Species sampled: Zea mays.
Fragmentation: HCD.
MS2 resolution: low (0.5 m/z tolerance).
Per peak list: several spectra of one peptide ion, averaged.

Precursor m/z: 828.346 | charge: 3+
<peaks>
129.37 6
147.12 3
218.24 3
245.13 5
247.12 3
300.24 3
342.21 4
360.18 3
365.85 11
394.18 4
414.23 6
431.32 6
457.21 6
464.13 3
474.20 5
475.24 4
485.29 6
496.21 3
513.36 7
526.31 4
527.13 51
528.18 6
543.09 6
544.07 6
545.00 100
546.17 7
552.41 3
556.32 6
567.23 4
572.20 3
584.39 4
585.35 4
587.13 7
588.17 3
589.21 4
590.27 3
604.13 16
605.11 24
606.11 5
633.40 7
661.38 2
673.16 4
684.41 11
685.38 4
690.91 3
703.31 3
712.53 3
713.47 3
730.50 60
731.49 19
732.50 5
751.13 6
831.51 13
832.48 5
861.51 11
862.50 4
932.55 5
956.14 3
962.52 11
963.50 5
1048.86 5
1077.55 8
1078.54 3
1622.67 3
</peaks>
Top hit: KPEDDVFMDEDDDAMPSDNVAK (confidence 0.99)
Modifications: none | Molecular formula: C102H155N25O43S2 | Intensity explained: 40%
What each peak is:
<peaks>
129.37 6 <unassigned>
147.12 3 <y1>
218.24 3 <y2>
245.13 5 <unassigned>
247.12 3 <unassigned>
300.24 3 <y3-NH3>
342.21 4 <unassigned>
360.18 3 <unassigned>
365.85 11 <y7^2+>
394.18 4 <unassigned>
414.23 6 <unassigned>
431.32 6 <y4>
457.21 6 <unassigned>
464.13 3 <unassigned>
474.20 5 <unassigned>
475.24 4 <unassigned>
485.29 6 <unassigned>
496.21 3 <unassigned>
513.36 7 <unassigned>
526.31 4 <unassigned>
527.13 51 <unassigned>
528.18 6 <unassigned>
543.09 6 <unassigned>
544.07 6 <unassigned>
545.00 100 <unassigned>
546.17 7 <unassigned>
552.41 3 <unassigned>
556.32 6 <unassigned>
567.23 4 <b5-H2O>
572.20 3 <unassigned>
584.39 4 <unassigned>
585.35 4 <unassigned>
587.13 7 <unassigned>
588.17 3 <unassigned>
589.21 4 <unassigned>
590.27 3 <unassigned>
604.13 16 <b10^2+>
605.11 24 <unassigned>
606.11 5 <unassigned>
633.40 7 <y6>
661.38 2 <b11^2+>
673.16 4 <unassigned>
684.41 11 <b6>
685.38 4 <b6 iso1>
690.91 3 <unassigned>
703.31 3 <unassigned>
712.53 3 <y7-H2O>
713.47 3 <y7-NH3>
730.50 60 <y7>
731.49 19 <y7 iso1>
732.50 5 <unassigned>
751.13 6 <unassigned>
831.51 13 <b7>
832.48 5 <b7 iso1>
861.51 11 <y8>
862.50 4 <y8 iso1>
932.55 5 <y9>
956.14 3 <unassigned>
962.52 11 <b8>
963.50 5 <b8 iso1>
1048.86 5 <unassigned>
1077.55 8 <b9>
1078.54 3 <b9 iso1>
1622.67 3 <b14>
</peaks>